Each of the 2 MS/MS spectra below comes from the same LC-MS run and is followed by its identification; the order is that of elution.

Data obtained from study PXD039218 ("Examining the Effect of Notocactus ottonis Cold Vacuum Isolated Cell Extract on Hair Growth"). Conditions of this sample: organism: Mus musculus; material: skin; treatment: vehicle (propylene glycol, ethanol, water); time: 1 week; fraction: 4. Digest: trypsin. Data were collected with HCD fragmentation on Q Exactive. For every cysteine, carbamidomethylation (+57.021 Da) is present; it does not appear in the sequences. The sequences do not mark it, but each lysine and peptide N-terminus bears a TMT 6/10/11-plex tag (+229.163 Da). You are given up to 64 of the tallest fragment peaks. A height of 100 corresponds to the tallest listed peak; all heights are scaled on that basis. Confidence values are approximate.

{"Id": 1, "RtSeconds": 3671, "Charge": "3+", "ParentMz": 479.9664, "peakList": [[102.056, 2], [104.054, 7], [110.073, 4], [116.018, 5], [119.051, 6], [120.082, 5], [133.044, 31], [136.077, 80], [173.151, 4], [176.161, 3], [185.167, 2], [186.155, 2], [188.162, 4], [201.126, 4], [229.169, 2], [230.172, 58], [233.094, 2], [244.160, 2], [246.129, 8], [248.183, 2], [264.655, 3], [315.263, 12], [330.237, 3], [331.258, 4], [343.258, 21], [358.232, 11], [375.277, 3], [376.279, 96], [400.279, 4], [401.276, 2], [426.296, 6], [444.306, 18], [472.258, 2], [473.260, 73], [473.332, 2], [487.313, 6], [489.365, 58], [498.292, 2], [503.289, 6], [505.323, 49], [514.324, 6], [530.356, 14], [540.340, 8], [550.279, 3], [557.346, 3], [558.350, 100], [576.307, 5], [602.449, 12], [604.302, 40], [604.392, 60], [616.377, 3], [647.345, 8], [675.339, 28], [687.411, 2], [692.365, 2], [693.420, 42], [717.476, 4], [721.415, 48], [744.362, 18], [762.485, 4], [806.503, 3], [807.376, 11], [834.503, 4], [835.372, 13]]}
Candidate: ITNYIVEK
How sure: 0.99
Not ruled out: none found
Molecular formula: C61[13C]8H114N12[15N]2O18
Intensity explained: 60%
Matched peaks:
* 102.056 = imm(E)
* 136.077 = imm(Y)
* 230.172 = intact tag
* 244.160 = y2-H2O^2+
* 315.263 = a1
* 343.258 = b1
* 376.279 = y1
* 426.296 = b2-H2O
* 444.306 = b2
* 487.313 = y2-H2O
* 505.323 = y2
* 530.356 = a3
* 540.340 = b3-H2O
* 558.350 = b3
* 604.392 = y3
* 693.420 = a4
* 717.476 = y4
* 721.415 = b4
* 806.503 = a5
* 834.503 = b5

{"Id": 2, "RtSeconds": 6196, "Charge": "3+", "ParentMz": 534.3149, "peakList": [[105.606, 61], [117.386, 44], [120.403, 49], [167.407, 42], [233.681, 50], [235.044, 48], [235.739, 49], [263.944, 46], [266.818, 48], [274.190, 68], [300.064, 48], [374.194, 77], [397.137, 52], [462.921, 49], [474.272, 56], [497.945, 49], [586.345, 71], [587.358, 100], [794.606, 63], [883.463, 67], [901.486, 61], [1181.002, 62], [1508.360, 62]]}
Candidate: QLDLDSILAEVR
How sure: 0.90
Not ruled out: none found
Molecular formula: C67[13C]4H122N17[15N]O23
Intensity explained: 27%
Matched peaks:
* 274.190 = y2
* 474.272 = y4
* 586.345 = b3
* 587.358 = y5
* 901.486 = b6